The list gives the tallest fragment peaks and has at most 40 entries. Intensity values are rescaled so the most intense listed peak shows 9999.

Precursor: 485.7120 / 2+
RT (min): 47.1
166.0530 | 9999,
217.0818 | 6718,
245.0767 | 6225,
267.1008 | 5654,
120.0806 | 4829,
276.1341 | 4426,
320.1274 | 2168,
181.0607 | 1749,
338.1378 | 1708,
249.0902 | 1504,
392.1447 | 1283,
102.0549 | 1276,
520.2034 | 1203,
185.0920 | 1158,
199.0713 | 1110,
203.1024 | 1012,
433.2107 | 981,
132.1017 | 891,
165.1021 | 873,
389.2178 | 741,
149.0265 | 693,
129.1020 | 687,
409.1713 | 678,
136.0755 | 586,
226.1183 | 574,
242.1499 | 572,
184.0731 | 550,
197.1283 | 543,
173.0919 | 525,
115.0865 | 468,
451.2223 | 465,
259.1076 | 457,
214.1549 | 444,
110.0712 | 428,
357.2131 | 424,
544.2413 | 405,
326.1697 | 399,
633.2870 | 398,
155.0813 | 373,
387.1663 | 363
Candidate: DEFQIATM[Oxidation], confident, 99%
Modifications: oxidation on M8 | Formula: C41H63N9O16S | Mass error: -2.0 ppm | Intensity explained: 80% | Bonds covered: 6 of 7 | Species: Homo sapiens | Observed mass: 969.409 Da | Residues the ladder does not order: D1-E2
Marked peaks:
m/z 102.0549: imm. E
m/z 120.0806: imm. F
m/z 155.0813: int AT-H2O
m/z 166.0530: y1
m/z 173.0919: int AT
m/z 203.1024: y2-CH4SO
m/z 214.1549: int QI-CO
m/z 217.0818: a2
m/z 242.1499: int QI
m/z 245.0767: b2
m/z 249.0902: y2-H2O
m/z 267.1008: y2
m/z 276.1341: int FQ
m/z 320.1274: y3-H2O
m/z 338.1378: y3
m/z 389.2178: int FQI
m/z 392.1447: b3
m/z 433.2107: y4-H2O
m/z 451.2223: y4
m/z 520.2034: b4
m/z 633.2870: b5

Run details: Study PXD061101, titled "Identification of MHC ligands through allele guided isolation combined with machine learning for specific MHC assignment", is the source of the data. The sample analysed here came from Homo sapiens. Sample conditions: strain: LP-1; material: cell line MHC class I immunopeptides; extract: 20% acetonitrile C18 elution. The analysis was done without digesting the sample with a protease. Acquisition: HCD on Q Exactive.